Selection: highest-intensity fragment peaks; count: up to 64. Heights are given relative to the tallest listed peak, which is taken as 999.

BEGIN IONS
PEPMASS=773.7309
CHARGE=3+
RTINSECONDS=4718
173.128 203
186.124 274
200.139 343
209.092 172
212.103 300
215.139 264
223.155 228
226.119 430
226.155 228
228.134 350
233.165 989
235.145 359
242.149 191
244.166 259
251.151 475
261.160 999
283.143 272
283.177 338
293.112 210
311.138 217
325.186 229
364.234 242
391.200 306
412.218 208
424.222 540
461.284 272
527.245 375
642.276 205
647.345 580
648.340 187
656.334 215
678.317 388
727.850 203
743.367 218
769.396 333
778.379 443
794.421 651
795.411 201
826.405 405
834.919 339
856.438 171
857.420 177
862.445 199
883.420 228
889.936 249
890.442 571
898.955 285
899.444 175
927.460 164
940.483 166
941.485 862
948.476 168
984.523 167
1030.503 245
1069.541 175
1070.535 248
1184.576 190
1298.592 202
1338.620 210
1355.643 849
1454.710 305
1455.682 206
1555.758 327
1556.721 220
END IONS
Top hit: IFYVQLTVGNNEFFGEGKTR
Probability: 0.99
Modified residues: none
Explained intensity: 63%
Backbone bonds with an ion: 14 of 19
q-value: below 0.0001
Neutral mass: 2318.171 Da
Interpreted peaks: int GK at 186.124 | int VQ-CO at 200.139 | int LT at 215.139 | int VQ at 228.134 | a2 at 233.165 | int QL at 242.149 | b2 at 261.160 | int FY-CO at 283.143 | int FY at 311.138 | int YVQ at 391.200 | b3 at 424.222 | y4 at 461.284 | y9-NH3++ at 527.245 | y6 at 647.345 | y12++ at 678.317 | y13++ at 727.850 | y14++ at 778.379 | y7 at 794.421 | y15-NH3++ at 826.405 | y15++ at 834.919 | y16-H2O++ at 889.936 | y16-NH3++ at 890.442 | y16++ at 898.955 | y8 at 941.485 | y17++ at 948.476 | y9 at 1070.535 | y10 at 1184.576 | y11 at 1298.592 | y12-NH3 at 1338.620 | y12 at 1355.643 | y13 at 1454.710 | y14 at 1555.758

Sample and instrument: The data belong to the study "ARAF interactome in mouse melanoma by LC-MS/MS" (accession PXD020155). The sample under study is from Mus musculus. Sample details: strain: NRAS-mutated mouse melanoma cells; material: cultured melanoma cells; medium: HAM F-12 with 10% fetal bovine serum; extract: anti-ARAF immunoprecipitation, on-bead tryptic digest. Proteolysis was carried out with trypsin. Instrument: Q Exactive HF-X; fragmentation: HCD.